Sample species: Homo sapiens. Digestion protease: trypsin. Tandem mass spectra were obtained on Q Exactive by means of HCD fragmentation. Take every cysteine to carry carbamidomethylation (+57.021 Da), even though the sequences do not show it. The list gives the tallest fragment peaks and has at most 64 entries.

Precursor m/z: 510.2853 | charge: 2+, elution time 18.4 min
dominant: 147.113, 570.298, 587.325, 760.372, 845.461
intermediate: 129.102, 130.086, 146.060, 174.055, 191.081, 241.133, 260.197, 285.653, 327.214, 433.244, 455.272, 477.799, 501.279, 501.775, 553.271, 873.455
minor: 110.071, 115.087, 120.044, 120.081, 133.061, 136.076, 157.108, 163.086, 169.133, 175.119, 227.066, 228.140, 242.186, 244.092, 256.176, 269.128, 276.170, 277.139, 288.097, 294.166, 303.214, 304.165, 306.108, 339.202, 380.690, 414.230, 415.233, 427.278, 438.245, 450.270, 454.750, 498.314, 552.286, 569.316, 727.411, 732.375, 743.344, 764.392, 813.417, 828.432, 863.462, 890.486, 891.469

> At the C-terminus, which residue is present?
K = lysine.

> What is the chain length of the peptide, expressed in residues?
Peptide length = 8 residues.

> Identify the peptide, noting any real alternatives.
RVAQDW(+3.99)LK - 90%

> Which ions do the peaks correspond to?
570.30 -> b5, 760.37 -> b6, 147.11 -> y1, 845.46 -> a7, 873.46 -> b7, 130.09 -> y1-NH3, 129.10 -> y1-H2O, 455.27 -> b4, 260.20 -> y2, 327.21 -> b3, 501.28 -> p-H2O++, 553.27 -> b5-NH3, 285.65 -> b5++, 433.24 -> y3-NH3, 501.78 -> p-NH3++, 306.11 -> internal DW(+3.99), 450.27 -> y3, 256.18 -> b2, 228.14 -> b4++, 277.14 -> b5-NH3++, 743.34 -> b6-NH3, 863.46 -> y7, 552.29 -> b5-H2O, 438.25 -> b4-NH3, 380.69 -> b6++, 764.39 -> y6, 242.19 -> y2-H2O, 244.09 -> internal QD, 276.17 -> internal W(+3.99)L-CO, 427.28 -> a4, 304.17 -> internal W(+3.99)L, 732.38 -> a6

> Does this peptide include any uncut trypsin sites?
1, C-terminal to R1.

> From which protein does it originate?
MICOS complex subunit MIC60 (IMMT, Q16891), residues 719 to 726.

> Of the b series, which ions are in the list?
b2, b3, b4, b5, b6 and b7.

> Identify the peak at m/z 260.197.
The ion y2 gives the peak at m/z 260.197; it corresponds to the last 2 residues (LK), charge 1+.